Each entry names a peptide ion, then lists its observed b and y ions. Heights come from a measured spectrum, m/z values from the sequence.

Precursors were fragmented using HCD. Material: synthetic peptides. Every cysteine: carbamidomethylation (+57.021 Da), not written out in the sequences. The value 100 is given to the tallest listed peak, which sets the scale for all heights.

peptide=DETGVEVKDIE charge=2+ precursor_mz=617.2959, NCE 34
BEGIN PEAKS
> 148.060(40) [y1+]
> 245.077(100) [b2+]
> 261.145(5) [y2+]
> 346.124(13) [b3+]
> 403.146(12) [b4+]
> 495.261(17) [y9++]
> 502.214(9) [b5+]
> 504.266(48) [y4+]
> 603.335(30) [y5+]
> 631.257(8) [b6+]
> 732.377(30) [y6+]
> 831.446(8) [y7+]
> 888.467(16) [y8+]
> 973.447(34) [b9+]
> 989.515(18) [y9+]
END PEAKS

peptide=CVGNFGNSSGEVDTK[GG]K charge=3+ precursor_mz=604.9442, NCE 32
BEGIN PEAKS
> 147.113(7) [y1+]
> 260.106(19) [b2+]
> 303.166(1) [y4++]
> 317.128(4) [b3+]
> 352.701(4) [y5++]
> 389.251(17) [y2+]
> 431.171(17) [b4+]
> 445.733(3) [y7++]
> 490.298(29) [y3+]
> 578.239(16) [b5+]
> 605.325(100) [y4+]
> 635.261(7) [b6+]
> 691.831(3) [y12++]
> 704.394(44) [y5+]
> 748.852(2) [y13++]
> 749.304(8) [b7+]
> 777.363(4) [y14++]
> 833.436(16) [y6+]
> 836.336(2) [b8+]
> 890.458(50) [y7+]
> 977.490(26) [y8+]
> 980.389(2) [b10+]
> 1064.522(9) [y9+]
> 1109.432(3) [b11+]
> 1178.565(4) [y10+]
> 1235.586(5) [y11+]
END PEAKS

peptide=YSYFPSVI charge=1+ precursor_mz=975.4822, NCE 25
BEGIN PEAKS
> 231.170(5) [y2+]
> 251.103(3) [b2+]
> 318.202(2) [y3+]
> 414.166(17) [b3+]
> 415.255(100) [y4+]
> 561.234(9) [b4+]
> 562.324(17) [y5+]
> 658.287(3) [b5+]
> 725.387(2) [y6+]
> 745.319(2) [b6+]
> 844.388(11) [b7+]
END PEAKS

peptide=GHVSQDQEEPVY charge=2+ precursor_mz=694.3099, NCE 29
BEGIN PEAKS
> 182.081(24) [y1+]
> 281.150(7) [y2+]
> 376.670(3) [b7++]
> 378.202(61) [y3+]
> 441.191(6) [b8++]
> 505.712(11) [b9++]
> 509.247(7) [b5+]
> 554.239(24) [b10++]
> 603.773(3) [b11++]
> 752.332(17) [b7+]
> 881.375(29) [b8+]
> 1007.432(2) [y8+]
> 1010.417(100) [b9+]
> 1206.539(8) [b11+]
END PEAKS

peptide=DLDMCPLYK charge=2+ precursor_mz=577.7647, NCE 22
BEGIN PEAKS
> 147.113(7) [y1+]
> 229.118(41) [b2+]
> 310.176(5) [y2+]
> 344.145(31) [b3+]
> 406.196(2) [y6++]
> 463.709(8) [y7++]
> 475.186(3) [b4+]
> 520.313(17) [y4+]
> 635.216(4) [b5+]
> 680.344(29) [y5+]
> 811.384(29) [y6+]
> 845.353(2) [b7+]
> 926.411(100) [y7+]
> 1008.417(3) [b8+]
END PEAKS

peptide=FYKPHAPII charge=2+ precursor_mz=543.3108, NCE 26
BEGIN PEAKS
> 132.102(11) [y1+]
> 245.186(5) [y2+]
> 311.139(27) [b2+]
> 342.239(53) [y3+]
> 372.695(11) [b6++]
> 388.245(8) [y7++]
> 413.276(15) [y4+]
> 421.221(30) [b7++]
> 439.234(6) [b3+]
> 469.777(12) [y8++]
> 477.763(100) [b8++]
> 550.335(5) [y5+]
> 647.388(29) [y6+]
> 673.346(17) [b5+]
> 744.383(65) [b6+]
> 775.482(52) [y7+]
> 841.436(4) [b7+]
> 938.546(10) [y8+]
> 954.520(12) [b8+]
END PEAKS

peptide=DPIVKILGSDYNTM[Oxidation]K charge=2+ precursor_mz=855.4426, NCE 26
BEGIN PEAKS
> 147.113(2) [y1+]
> 294.148(2) [y2+]
> 326.171(28) [b3+]
> 395.196(3) [y3+]
> 425.239(26) [b4+]
> 509.239(3) [y4+]
> 553.334(2) [b5+]
> 643.326(12) [y11++]
> 666.419(24) [b6+]
> 672.302(10) [y5+]
> 692.861(14) [y12++]
> 749.403(3) [y13++]
> 779.503(26) [b7+]
> 787.329(3) [y6+]
> 797.929(100) [y14++]
> 836.524(6) [b8+]
> 874.361(8) [y7+]
> 931.383(39) [y8+]
> 1038.583(2) [b10+]
> 1044.467(28) [y9+]
> 1157.551(25) [y10+]
> 1285.646(14) [y11+]
> 1384.714(6) [y12+]
END PEAKS

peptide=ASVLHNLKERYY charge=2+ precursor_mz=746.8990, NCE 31
BEGIN PEAKS
> 159.076(9) [b2+]
> 182.081(3) [y1+]
> 258.145(29) [b3+]
> 345.145(5) [y2+]
> 371.229(6) [b4+]
> 493.259(6) [y7++]
> 501.246(21) [y3+]
> 508.288(24) [b5+]
> 561.788(100) [y8++]
> 574.830(20) [b10++]
> 618.330(45) [y9++]
> 622.331(18) [b6+]
> 630.288(21) [y4+]
> 656.362(14) [b11++]
> 667.864(17) [y10++]
> 711.380(15) [y11++]
> 735.415(9) [b7+]
> 758.383(33) [y5+]
> 863.510(3) [b8+]
> 871.467(33) [y6+]
> 985.510(83) [y7+]
> 1122.569(68) [y8+]
> 1235.653(17) [y9+]
> 1334.722(3) [y10+]
END PEAKS

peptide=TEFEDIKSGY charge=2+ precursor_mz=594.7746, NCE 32
BEGIN PEAKS
> 182.081(33) [y1+]
> 231.098(100) [b2+]
> 239.103(5) [y2+]
> 326.135(4) [y3+]
> 378.166(7) [b3+]
> 454.230(65) [y4+]
> 479.729(4) [y8++]
> 507.209(2) [b4+]
> 567.314(28) [y5+]
> 622.235(4) [b5+]
> 682.341(36) [y6+]
> 811.383(24) [y7+]
> 950.447(1) [b8+]
> 958.452(32) [y8+]
> 1007.468(2) [b9+]
> 1087.494(1) [y9+]
END PEAKS

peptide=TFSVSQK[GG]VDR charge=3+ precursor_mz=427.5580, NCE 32
BEGIN PEAKS
> 175.119(29) [y1+]
> 249.123(18) [b2+]
> 290.146(25) [y2+]
> 336.155(3) [b3+]
> 380.209(2) [y5++]
> 389.214(48) [y3+]
> 423.725(18) [y6++]
> 473.259(5) [y7++]
> 516.775(2) [y8++]
> 631.352(44) [y4+]
> 759.411(16) [y5+]
> 846.443(100) [y6+]
> 945.511(6) [y7+]
> 1032.543(3) [y8+]
END PEAKS

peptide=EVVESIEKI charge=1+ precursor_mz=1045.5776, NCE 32
BEGIN PEAKS
> 229.118(100) [b2+]
> 260.197(28) [y2+]
> 328.187(37) [b3+]
> 389.239(31) [y3+]
> 457.229(43) [b4+]
> 544.261(83) [b5+]
> 589.356(59) [y5+]
> 718.398(35) [y6+]
END PEAKS

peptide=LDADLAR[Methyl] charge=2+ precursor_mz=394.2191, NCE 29
BEGIN PEAKS
> 189.135(22) [y1+]
> 229.118(31) [b2+]
> 260.172(9) [y2+]
> 300.155(6) [b3+]
> 373.256(45) [y3+]
> 415.182(4) [b4+]
> 488.283(26) [y4+]
> 559.320(91) [y5+]
> 674.347(100) [y6+]
END PEAKS

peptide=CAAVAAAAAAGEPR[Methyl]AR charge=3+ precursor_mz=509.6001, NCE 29
BEGIN PEAKS
> 175.119(3) [y1+]
> 232.075(21) [b2+]
> 257.166(3) [y4++]
> 303.112(42) [b3+]
> 385.717(1) [y7++]
> 402.181(6) [b4+]
> 421.236(3) [y8++]
> 456.754(7) [y9++]
> 492.273(14) [y10++]
> 513.326(8) [y4+]
> 527.791(32) [y11++]
> 563.310(100) [y12++]
> 612.844(55) [y13++]
> 648.363(91) [y14++]
> 683.881(14) [y15++]
> 699.390(3) [y6+]
> 770.427(3) [y7+]
> 841.464(2) [y8+]
END PEAKS

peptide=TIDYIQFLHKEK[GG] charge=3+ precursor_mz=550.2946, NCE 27
BEGIN PEAKS
> 215.139(10) [b2+]
> 261.156(3) [y1+]
> 330.166(3) [b3+]
> 390.198(1) [y2+]
> 518.293(4) [y3+]
> 522.285(3) [y7++]
> 578.827(7) [y8++]
> 655.352(5) [y4+]
> 660.359(11) [y9++]
> 717.872(100) [y10++]
> 768.436(4) [y5+]
> 774.414(5) [y11++]
> 915.505(4) [y6+]
> 1043.563(2) [y7+]
END PEAKS